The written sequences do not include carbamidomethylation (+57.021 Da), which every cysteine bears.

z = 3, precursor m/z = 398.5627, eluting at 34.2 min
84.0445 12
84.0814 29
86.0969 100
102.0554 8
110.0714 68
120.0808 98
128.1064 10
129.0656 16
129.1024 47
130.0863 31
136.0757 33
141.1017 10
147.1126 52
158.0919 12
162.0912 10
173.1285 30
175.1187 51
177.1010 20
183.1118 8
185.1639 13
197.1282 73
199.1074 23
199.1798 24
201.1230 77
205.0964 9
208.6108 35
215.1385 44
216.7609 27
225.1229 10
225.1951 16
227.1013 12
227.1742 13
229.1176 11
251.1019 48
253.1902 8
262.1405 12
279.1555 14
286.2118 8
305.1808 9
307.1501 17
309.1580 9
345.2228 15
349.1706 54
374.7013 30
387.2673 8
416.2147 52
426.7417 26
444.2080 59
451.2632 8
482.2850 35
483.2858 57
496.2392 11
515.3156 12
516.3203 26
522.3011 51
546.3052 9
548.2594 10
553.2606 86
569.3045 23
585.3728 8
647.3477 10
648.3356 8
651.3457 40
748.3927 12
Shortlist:
1. DLIVRDHGIR [very high, 99%]
Modified residues: none
Theoretical neutral mass: 1192.6677 Da
Precursor mass error: -1.2 ppm
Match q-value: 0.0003
Source protein: Epiplakin (Eppk1, Q8R0W0)
Protein's organism: Mus musculus
Measured neutral mass: 1192.666 Da
Residues whose order the peaks leave open: D1-L2, V4-D6, G8-I9
Interpreted peaks:
84.0445 12 unknown
84.0814 29 unknown
86.0969 100 imm L/I
102.0554 8 unknown
110.0714 68 imm H
120.0808 98 unknown
128.1064 10 unknown
129.0656 16 unknown
129.1024 47 unknown
130.0863 31 unknown
136.0757 33 unknown
141.1017 10 unknown
147.1126 52 unknown
158.0919 12 y1-NH3
162.0912 10 unknown
173.1285 30 unknown
175.1187 51 y1
177.1010 20 unknown
183.1118 8 unknown
185.1639 13 unknown
197.1282 73 unknown
199.1074 23 unknown
199.1798 24 unknown
201.1230 77 a2
205.0964 9 unknown
208.6108 35 unknown
215.1385 44 unknown
216.7609 27 unknown
225.1229 10 unknown
225.1951 16 unknown
227.1013 12 unknown
227.1742 13 unknown
229.1176 11 b2
251.1019 48 unknown
253.1902 8 unknown
262.1405 12 unknown
279.1555 14 unknown
286.2118 8 unknown
305.1808 9 unknown
307.1501 17 unknown
309.1580 9 unknown
345.2228 15 y3
349.1706 54 unknown
374.7013 30 unknown
387.2673 8 unknown
416.2147 52 unknown
426.7417 26 y7++
444.2080 59 unknown
451.2632 8 unknown
482.2850 35 y4
483.2858 57 y8++
496.2392 11 unknown
515.3156 12 unknown
516.3203 26 unknown
522.3011 51 unknown
546.3052 9 unknown
548.2594 10 unknown
553.2606 86 unknown
569.3045 23 unknown
585.3728 8 unknown
647.3477 10 unknown
648.3356 8 unknown
651.3457 40 unknown
748.3927 12 unknown

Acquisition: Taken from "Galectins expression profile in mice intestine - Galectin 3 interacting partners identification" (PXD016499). The sample was prepared from Mus musculus. The study asks whether glycolipid- and galectin-driven (GL-Lect) endocytosis operates in mouse intestinal enterocytes. Galectins in jejunum enterocyte lysates were enriched with lactose beads and identified by MS. His-tagged galectin-3 bound to jejunum (versus PBS alone) was pulled down with Ni-NTA to identify its binding partners. Conditions of this sample: strain: C57BL/6; material: jejunum enterocytes. The protease here was trypsin. How were the ions fragmented? By HCD.